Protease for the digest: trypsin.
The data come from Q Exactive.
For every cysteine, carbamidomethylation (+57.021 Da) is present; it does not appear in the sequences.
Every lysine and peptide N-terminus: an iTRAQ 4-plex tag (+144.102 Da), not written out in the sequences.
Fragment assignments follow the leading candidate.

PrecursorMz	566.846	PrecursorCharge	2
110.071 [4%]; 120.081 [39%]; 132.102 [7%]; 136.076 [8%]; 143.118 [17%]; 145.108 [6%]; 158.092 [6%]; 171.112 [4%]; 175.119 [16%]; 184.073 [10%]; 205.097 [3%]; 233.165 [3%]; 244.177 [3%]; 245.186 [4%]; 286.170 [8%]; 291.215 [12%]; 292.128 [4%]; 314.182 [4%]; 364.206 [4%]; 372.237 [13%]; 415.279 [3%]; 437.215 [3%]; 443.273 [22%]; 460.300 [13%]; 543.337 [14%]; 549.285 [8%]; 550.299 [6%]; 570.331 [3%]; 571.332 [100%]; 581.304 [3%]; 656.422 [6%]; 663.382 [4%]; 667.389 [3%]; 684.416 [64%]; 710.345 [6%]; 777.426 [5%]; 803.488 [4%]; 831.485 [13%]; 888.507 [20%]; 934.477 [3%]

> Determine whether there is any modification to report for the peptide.
None.

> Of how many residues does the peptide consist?
Number of residues: 9.

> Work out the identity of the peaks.
y1 +L	132.102
y2 +I	245.186
b1 +V	244.177
b2 +Q	372.237
b3 +A	443.273
b4 +Q	571.332
b5 +L	684.416
b6 +F	831.485
b7 +G	888.507
b5-NH3	667.389
a3	415.279
a4	543.337
a5	656.422
a6	803.488
internal-GI-CO	143.118
internal-GI	171.112
internal-FG	205.097
F immonium	120.081
whole tag	145.108

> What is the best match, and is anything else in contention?
VQAQLFGIL
Match probability: 99%

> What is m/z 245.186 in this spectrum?
The ion y2 gives the peak at m/z 245.186; it corresponds to the last 2 residues (IL), charge 1+.

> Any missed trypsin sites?
None present.